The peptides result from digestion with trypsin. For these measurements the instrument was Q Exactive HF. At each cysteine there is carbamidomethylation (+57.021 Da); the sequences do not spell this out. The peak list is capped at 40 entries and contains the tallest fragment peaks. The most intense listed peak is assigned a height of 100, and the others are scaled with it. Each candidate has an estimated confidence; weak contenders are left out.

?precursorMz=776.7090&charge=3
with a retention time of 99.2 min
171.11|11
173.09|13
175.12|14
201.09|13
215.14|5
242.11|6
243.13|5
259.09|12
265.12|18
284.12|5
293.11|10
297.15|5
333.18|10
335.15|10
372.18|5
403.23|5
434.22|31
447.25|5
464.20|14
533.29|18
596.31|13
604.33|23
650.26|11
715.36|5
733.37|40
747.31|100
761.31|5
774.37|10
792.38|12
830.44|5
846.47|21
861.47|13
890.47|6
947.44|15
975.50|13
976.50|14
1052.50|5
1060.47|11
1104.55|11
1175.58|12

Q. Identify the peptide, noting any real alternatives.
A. EYLKEEPYTAEEIEAVTGEK
Chance of being right: 0.99

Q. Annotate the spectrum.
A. 333.18 -> y(3), 434.22 -> y(4), 533.29 -> y(5), 604.33 -> y(6), 733.37 -> y(7), 846.47 -> y(8), 975.50 -> y(9), 1104.55 -> y(10), 1175.58 -> y(11), 293.11 -> b(2), 792.38 -> b(6), 1052.50 -> b(8), 715.36 -> y(7)-H2O, 774.37 -> b(6)-H2O, 265.12 -> a(2), 171.11 -> int AV, 173.09 -> int TA, 201.09 -> int AE, 215.14 -> int EI-CO, 243.13 -> int EI, 259.09 -> int EE, 976.50 -> y(9) isotope

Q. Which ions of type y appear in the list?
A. y3, y4, y5, y6, y7, y8, y9, y10 and y11.

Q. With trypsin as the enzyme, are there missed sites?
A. 1 (after K4).

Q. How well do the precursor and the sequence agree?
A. Taking 776.7092 as the calculated m/z, the error equals -0.2 ppm.